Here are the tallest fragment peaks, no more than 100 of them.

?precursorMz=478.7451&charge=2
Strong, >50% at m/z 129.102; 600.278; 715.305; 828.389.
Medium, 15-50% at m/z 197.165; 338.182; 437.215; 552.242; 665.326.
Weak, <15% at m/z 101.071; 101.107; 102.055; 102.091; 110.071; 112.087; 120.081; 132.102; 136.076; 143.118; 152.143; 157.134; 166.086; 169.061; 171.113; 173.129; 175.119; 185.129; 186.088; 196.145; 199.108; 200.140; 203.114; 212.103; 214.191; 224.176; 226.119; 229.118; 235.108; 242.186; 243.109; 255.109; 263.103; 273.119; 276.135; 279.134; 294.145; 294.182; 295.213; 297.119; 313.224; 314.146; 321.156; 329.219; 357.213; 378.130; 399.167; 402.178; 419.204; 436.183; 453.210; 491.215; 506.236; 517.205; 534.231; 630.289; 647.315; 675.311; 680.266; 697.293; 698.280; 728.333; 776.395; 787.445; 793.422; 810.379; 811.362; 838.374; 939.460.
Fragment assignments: a1 101.107 | imm. R-NH3 112.087 | imm. F 120.081 | imm. Y 136.076 | a2 214.191 | b2-H2O 224.176 | ID internal 229.118 | DF-CO internal 235.108 | b2 242.186 | DF internal 263.103 | y2-NH3 321.156 | a3 329.219 | y2 338.182 | b3 357.213 | DFD internal 378.130 | FDR internal 419.204 | y3-NH3 436.183 | y3 453.210 | IDFD internal 491.215 | DFDR internal 534.231 | y4 600.278 | y5-H2O 697.293 | y5-NH3 698.280 | y5 715.305 | y6-H2O 810.379 | y6-NH3 811.362 | y6 828.389
Possible peptides:
  KIDFDRY 99%
Theoretical neutral mass: 955.4763 Da | Matched intensity: 53% | Bond coverage: 5 of 6 | Taxon: Caenorhabditis elegans | Measured neutral mass: 955.476 Da | Order taken from the database: R6-Y7

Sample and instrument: The analysed material came from Caenorhabditis elegans. Conditions of this sample: strain: syp-4::ha(ie29); gfp::cosa-1(meIs8); genotype: HA-tagged SYP-4, GFP-tagged COSA-1; material: meiotic nuclei from germline; time: young adult (48 hours after L1); medium: peptone-enriched nematode growth medium with E. coli OP50; treatment: bait: anti-HA antibody (SYP-4::HA); extract: anti-HA immunoprecipitation, in-gel digestion. Digest: chymotrypsin.